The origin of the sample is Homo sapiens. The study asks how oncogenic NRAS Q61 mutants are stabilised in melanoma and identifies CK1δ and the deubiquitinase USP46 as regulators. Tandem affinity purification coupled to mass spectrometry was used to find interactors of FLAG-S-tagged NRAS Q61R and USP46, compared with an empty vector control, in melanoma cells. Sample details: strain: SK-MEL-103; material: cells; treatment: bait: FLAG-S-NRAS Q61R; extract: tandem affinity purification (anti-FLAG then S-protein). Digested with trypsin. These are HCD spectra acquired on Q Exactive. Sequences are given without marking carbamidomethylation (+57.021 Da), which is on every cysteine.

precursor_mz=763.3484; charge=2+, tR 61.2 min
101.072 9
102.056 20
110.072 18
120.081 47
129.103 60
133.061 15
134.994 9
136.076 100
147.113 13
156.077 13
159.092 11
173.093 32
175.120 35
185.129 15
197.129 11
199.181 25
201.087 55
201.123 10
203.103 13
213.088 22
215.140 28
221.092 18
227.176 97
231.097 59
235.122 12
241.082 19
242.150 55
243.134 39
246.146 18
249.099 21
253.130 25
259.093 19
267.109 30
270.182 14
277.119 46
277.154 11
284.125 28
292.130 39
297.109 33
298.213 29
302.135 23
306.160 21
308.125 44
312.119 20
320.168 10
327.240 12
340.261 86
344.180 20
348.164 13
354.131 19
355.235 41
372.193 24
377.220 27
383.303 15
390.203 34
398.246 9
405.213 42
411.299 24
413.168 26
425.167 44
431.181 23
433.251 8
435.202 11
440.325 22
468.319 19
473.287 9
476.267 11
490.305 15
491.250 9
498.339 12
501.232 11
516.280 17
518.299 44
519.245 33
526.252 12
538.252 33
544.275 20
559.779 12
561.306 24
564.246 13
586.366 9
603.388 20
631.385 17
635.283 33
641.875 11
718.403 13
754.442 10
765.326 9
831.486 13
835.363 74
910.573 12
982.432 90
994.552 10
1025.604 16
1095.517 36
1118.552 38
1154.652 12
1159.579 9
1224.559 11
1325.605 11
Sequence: AETELFAEAEEMR
Reliability: 99%
Could also be: nothing close
Mods: none
Formula: C64H100N16O25S
Monoisotopic mass: 1524.6766 Da
Intensity explained: 27%
Cleavages seen: 10 of 12
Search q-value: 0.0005
Protein match: Myosin-10 (MYH10, P35580)
Protein positions: 898-910
Protein's organism: Homo sapiens
Observed mass: 1524.682 Da
Peptide ends: one end was not made by the enzyme
Explained peaks: 102.056 [immonium E], 120.081 [immonium F], 173.093 [a2], 175.120 [y1], 201.087 [b2], 284.125 [b3-H2O], 302.135 [b3], 306.160 [y2], 344.180 [int(TEL)], 372.193 [int(ELF-H2O)], 390.203 [int(ELF)], 413.168 [b4-H2O], 431.181 [b4], 435.202 [y3], 491.250 [int(TELF)], 526.252 [b5-H2O], 564.246 [y4], 635.283 [y5], 835.363 [y7], 982.432 [y8], 1095.517 [y9], 1224.559 [y10], 1325.605 [y11]